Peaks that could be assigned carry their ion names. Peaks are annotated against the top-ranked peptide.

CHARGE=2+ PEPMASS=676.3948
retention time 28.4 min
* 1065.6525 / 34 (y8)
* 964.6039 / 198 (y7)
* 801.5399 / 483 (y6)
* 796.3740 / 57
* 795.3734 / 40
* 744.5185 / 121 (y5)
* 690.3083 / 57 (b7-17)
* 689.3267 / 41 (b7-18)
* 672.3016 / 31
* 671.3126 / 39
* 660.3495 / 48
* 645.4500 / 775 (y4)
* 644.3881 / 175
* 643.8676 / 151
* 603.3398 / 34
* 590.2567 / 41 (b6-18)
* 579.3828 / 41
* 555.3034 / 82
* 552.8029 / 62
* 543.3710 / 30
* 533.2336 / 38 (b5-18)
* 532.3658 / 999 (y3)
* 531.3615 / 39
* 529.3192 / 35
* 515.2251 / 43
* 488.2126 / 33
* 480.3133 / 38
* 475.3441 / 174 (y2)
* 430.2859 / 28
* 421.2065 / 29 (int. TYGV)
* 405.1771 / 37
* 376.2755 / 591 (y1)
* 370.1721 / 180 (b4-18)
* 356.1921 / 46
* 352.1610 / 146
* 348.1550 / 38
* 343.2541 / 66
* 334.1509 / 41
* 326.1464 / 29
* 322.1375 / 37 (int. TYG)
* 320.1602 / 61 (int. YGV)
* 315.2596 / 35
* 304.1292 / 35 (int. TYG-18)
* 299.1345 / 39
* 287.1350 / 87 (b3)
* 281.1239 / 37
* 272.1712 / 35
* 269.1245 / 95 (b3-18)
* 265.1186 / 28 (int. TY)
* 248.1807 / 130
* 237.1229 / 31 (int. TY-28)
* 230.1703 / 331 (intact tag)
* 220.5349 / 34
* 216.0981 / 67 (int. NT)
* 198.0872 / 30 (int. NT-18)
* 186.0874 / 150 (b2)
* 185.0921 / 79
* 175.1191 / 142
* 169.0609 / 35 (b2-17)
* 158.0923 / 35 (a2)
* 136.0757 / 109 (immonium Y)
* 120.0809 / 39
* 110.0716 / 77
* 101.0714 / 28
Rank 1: ANTTYGVIGVK[+229.1629] (very strong)
Molecular formula: C58[13C]4H103N14[15N]O18
Calculated monoisotopic mass: 1350.7710 Da
Bonds covered: 9 of 10
Species: Oceanidesulfovibrio marinus
Residues the ladder does not order: A1-N2

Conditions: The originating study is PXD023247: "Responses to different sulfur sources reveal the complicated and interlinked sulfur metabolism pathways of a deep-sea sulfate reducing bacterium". The sample originates from Oceanidesulfovibrio marinus. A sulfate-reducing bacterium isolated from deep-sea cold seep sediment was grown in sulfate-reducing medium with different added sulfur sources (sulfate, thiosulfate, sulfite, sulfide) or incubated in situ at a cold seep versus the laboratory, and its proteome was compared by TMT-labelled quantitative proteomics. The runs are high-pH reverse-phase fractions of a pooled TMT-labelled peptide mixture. Sample details: run type: fraction series; strain: CS1; material: cells. Proteolysis was carried out with trypsin. Recorded with HCD fragmentation (instrument: Q Exactive Plus).